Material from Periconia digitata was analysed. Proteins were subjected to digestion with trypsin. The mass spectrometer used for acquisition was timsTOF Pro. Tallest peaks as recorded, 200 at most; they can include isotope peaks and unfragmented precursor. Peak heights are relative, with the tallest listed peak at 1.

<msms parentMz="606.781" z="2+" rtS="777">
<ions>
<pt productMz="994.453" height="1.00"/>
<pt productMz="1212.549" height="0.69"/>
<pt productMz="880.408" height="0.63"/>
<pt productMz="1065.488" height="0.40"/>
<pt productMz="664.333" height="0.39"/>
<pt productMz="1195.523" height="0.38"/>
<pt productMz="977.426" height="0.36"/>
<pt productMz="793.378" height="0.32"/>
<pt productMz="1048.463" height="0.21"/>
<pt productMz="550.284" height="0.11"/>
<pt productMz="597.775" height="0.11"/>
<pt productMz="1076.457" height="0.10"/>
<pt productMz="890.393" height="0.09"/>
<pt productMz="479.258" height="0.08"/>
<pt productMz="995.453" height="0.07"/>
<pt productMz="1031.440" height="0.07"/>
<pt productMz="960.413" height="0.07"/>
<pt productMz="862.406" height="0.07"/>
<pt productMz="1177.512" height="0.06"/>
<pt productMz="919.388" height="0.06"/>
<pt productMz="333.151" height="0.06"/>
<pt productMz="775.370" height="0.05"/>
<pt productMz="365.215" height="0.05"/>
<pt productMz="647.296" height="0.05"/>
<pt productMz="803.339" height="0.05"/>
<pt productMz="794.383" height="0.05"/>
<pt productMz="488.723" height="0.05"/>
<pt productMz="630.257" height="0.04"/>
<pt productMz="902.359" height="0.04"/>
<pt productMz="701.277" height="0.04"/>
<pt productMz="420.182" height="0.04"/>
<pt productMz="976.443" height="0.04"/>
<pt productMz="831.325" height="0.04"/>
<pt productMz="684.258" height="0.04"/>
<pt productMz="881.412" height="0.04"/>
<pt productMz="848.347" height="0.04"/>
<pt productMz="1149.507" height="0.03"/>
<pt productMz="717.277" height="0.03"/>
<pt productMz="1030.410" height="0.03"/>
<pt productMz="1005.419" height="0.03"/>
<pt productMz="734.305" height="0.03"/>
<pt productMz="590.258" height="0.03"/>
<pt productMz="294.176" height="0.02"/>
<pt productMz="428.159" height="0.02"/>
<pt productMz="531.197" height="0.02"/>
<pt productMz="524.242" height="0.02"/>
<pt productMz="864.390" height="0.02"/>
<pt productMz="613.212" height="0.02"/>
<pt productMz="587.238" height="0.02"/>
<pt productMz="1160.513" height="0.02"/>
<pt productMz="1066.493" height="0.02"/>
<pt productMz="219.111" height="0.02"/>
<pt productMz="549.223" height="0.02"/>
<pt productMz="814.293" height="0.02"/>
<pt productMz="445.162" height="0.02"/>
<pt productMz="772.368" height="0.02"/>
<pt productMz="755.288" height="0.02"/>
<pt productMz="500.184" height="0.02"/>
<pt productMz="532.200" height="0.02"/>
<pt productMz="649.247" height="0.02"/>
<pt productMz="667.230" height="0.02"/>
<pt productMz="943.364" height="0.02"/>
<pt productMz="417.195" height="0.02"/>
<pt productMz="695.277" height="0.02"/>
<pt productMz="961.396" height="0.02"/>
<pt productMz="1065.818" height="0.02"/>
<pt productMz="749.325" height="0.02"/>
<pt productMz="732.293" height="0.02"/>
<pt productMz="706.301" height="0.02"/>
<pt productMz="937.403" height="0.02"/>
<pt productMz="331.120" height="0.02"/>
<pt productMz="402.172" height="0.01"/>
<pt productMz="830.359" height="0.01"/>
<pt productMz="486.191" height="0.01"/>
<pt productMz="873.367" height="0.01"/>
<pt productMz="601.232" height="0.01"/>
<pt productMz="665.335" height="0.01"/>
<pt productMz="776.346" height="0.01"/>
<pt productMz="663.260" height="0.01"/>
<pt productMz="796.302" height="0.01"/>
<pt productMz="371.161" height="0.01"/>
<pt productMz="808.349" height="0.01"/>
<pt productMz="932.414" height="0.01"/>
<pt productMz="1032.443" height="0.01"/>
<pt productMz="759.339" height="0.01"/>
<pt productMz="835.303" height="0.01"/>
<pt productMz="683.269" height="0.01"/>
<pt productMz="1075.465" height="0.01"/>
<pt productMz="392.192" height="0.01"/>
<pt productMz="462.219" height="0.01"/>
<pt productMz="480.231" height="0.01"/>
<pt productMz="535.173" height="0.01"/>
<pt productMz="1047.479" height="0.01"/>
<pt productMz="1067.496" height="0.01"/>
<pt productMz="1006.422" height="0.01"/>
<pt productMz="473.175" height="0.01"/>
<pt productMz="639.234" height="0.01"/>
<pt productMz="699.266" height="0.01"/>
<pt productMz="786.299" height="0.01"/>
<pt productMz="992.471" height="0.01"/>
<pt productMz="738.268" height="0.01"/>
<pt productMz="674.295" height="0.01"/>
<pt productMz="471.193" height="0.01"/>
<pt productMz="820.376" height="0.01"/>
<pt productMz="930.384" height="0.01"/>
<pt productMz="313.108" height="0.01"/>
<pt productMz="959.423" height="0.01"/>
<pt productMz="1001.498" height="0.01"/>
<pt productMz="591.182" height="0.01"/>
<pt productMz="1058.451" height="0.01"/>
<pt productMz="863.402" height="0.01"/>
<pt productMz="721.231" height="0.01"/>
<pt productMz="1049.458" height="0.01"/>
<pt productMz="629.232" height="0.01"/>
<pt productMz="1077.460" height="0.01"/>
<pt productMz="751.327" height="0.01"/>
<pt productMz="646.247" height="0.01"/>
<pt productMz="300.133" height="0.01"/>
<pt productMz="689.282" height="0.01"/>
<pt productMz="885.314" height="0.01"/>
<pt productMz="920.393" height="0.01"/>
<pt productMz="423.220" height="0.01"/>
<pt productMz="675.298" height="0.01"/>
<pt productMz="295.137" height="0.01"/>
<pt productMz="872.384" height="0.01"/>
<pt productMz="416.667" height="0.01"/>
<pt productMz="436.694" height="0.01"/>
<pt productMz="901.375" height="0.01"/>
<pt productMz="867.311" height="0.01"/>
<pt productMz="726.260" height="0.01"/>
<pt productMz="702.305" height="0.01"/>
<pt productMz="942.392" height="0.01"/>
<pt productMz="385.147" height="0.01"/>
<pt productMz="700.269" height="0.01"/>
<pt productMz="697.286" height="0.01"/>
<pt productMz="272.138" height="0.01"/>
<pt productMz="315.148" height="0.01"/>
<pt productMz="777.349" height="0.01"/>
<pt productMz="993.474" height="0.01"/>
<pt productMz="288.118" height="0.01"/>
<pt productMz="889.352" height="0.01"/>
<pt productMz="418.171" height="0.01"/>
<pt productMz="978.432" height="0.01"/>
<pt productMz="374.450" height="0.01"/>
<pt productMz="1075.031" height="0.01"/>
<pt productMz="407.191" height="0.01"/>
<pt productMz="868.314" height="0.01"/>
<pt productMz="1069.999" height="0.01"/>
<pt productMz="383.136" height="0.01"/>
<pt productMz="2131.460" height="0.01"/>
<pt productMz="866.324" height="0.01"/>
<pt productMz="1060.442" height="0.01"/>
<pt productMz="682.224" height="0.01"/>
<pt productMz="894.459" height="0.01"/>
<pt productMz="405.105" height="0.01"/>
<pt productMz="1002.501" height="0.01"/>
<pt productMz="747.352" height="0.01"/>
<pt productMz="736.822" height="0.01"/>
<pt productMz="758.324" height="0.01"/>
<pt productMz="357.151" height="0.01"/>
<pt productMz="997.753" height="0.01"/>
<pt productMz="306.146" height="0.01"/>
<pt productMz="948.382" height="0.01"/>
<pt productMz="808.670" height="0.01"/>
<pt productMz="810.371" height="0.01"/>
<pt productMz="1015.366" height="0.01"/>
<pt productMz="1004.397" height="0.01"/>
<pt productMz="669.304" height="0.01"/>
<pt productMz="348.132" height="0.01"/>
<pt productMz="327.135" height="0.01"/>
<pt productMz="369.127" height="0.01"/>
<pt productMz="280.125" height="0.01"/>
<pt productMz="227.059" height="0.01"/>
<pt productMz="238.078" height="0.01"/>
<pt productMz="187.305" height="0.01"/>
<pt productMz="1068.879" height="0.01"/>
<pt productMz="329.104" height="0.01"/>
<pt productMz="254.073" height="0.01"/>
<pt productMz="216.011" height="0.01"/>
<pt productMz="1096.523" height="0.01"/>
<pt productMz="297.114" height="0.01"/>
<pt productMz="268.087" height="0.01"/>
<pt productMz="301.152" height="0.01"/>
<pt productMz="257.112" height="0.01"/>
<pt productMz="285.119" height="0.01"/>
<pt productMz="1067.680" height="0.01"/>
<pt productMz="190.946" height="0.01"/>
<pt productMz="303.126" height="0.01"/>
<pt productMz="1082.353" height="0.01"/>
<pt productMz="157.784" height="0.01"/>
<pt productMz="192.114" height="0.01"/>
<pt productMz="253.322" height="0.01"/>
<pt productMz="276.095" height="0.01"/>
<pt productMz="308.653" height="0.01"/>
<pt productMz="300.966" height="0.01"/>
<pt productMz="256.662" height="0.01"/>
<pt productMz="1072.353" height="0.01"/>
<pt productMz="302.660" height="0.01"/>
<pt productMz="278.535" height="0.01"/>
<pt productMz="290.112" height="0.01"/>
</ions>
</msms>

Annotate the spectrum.
294.176 is y2; 365.215 is y3; 479.258 is y4; 664.333 is y6; 793.378 is y7; 880.408 is y8; 994.453 is y9; 1065.488 is y10; 219.111 is b2; 333.151 is b3; 420.182 is b4; 549.223 is b5; 734.305 is b7; 848.347 is b8; 919.388 is b9; 775.370 is y7-H2O; 776.346 is y7-NH3; 862.406 is y8-H2O; 976.443 is y9-H2O; 977.426 is y9-NH3; 488.723 is y9-H2O++; 1047.479 is y10-H2O; 1048.463 is y10-NH3; 524.242 is y10-H2O++; 402.172 is b4-H2O; 646.247 is b6-NH3; 717.277 is b7-NH3; 831.325 is b8-NH3; 901.375 is b9-H2O; 902.359 is b9-NH3; 392.192 is a4; 597.775 is prec-H2O++; 1212.549 is prec; 331.120 is int(NSE); 445.162 is int(NSEN); 665.335 is y6 isotope; 777.349 is y7-NH3 isotope; 794.383 is y7 isotope; 863.402 is y8-H2O isotope; 881.412 is y8 isotope; 920.393 is b9 isotope; 978.432 is y9-NH3 isotope; 995.453 is y9 isotope; 1049.458 is y10-NH3 isotope; 1066.493 is y10 isotope; 1067.496 is y10 2nd isotope

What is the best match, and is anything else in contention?
FANSENANAFK
Certainty: confident

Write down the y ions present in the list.
y2, y3, y4, y6, y7, y8, y9 and y10.